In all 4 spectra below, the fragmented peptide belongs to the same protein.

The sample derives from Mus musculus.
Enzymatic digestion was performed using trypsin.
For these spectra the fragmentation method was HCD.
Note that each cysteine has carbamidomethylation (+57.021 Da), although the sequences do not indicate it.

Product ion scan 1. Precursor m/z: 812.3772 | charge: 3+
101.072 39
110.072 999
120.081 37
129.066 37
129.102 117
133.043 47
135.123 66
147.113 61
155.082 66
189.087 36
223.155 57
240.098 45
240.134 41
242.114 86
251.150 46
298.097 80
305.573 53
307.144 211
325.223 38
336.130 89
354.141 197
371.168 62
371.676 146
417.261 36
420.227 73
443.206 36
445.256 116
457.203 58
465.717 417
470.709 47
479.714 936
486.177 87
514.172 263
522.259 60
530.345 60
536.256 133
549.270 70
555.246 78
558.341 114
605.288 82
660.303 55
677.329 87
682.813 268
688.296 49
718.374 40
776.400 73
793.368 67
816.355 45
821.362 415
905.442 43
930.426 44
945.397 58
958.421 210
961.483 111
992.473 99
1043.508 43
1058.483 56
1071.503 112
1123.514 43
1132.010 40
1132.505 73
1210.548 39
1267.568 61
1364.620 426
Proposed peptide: SEHCPPLHIPGSMSEVQELCK
Reliability: 0.99
Ions assigned:
101.072	imm(Q)
110.072	imm(H)
129.102	y1-H2O
133.043	imm(C(cam))
147.113	y1
155.082	internal PG
189.087	a2
223.155	internal LH-CO
242.114	internal PGS
251.150	internal LH
298.097	internal HC
307.144	y2
336.130	b3-H2O
354.141	b3
420.227	y3
445.256	internal PPLH
470.709	b8-H2O²⁺
479.714	b8²⁺
486.177	a4
514.172	b4
536.256	b9²⁺
549.270	y4
558.341	internal PPLHI
660.303	y5-NH3
677.329	y5
682.813	y12²⁺
776.400	y6
793.368	a7
821.362	b7
905.442	y7
930.426	a8
958.421	b8
961.483	y17²⁺
992.473	y8
1043.508	a9
1071.503	b9
1123.514	y9
1210.548	y10
1267.568	y11
1364.620	y12

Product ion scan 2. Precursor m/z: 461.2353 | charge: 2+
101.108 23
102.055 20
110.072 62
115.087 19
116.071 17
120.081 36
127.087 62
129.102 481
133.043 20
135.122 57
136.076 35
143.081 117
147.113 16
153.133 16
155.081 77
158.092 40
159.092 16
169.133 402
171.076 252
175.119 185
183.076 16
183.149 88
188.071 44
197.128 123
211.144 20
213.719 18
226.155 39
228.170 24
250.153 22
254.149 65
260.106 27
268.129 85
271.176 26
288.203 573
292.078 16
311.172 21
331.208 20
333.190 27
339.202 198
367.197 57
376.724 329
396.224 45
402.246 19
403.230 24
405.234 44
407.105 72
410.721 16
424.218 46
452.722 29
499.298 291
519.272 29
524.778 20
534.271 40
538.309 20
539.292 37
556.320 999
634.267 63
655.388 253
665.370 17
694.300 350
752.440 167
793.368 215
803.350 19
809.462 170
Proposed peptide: KVCMDLR
Reliability: 0.99
Ions assigned:
101.108	a1
133.043	imm(C(cam))
158.092	y1-NH3
175.119	y1
211.144	b2-NH3
228.170	b2
271.176	y2-NH3
288.203	y2
403.230	y3
407.105	internal CMD
452.722	precursor-NH3²⁺
534.271	y4
634.267	b5
694.300	y5
793.368	y6

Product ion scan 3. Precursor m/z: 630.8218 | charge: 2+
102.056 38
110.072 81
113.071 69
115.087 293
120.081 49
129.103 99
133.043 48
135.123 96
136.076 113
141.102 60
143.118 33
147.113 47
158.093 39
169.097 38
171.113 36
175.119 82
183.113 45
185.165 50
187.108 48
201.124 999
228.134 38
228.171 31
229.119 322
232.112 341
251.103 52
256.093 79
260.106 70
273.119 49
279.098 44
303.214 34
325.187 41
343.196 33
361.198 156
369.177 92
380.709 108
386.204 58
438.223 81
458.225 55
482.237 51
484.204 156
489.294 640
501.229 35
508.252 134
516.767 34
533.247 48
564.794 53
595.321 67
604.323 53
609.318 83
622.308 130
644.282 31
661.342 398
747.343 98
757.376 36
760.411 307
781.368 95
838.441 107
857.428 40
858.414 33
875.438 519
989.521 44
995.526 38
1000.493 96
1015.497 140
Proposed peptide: DLR[Deamidated]DVGDWRK
Reliability: 0.90
Ions assigned:
129.103	y1-H2O
147.113	y1
201.124	a2
229.119	b2
273.119	internal R[Deamidated]D
303.214	y2
369.177	b3-NH3
380.709	y6²⁺
386.204	b3
438.223	y7²⁺
484.204	b4-NH3
489.294	y3
501.229	b4
508.252	y8-NH3²⁺
516.767	y8²⁺
564.794	y9-NH3²⁺
604.323	y4
622.308	precursor-NH3²⁺
661.342	y5
760.411	y6
857.428	y7-H2O
858.414	y7-NH3
875.438	y7
1015.497	y8-NH3

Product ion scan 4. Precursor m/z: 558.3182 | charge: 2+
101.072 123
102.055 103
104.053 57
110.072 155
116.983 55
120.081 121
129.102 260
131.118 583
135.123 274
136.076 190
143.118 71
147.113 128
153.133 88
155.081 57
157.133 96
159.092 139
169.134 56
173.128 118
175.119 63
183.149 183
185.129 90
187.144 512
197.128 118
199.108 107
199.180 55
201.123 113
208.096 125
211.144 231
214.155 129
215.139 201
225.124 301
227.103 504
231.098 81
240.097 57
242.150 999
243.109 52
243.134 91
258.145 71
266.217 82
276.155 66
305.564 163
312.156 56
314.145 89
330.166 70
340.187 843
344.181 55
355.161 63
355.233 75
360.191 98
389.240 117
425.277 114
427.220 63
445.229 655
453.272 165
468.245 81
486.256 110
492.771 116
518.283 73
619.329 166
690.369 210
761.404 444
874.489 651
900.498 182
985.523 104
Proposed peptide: LQIAATELEK
Reliability: 0.99
Ions assigned:
101.072	imm(Q)
102.055	imm(E)
129.102	y1-H2O
147.113	y1
214.155	a2
225.124	b2-NH3
242.150	b2
258.145	y2-H2O
276.155	y2
344.181	internal TEL
355.233	b3
389.240	y3
492.771	y9-H2O²⁺
518.283	y4
619.329	y5
690.369	y6
761.404	y7
874.489	y8
985.523	y9-NH3

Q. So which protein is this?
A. Troponin I, fast skeletal muscle (Tnni2, P13412).

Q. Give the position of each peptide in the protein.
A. LQIAATELEK (23-32), SEHCPPLHIPGSMSEVQELCK (46-66), KVCMDLR (132-138), DLRDVGDWRK (154-163).

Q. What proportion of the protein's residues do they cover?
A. 48 of 182 residues covered (26%).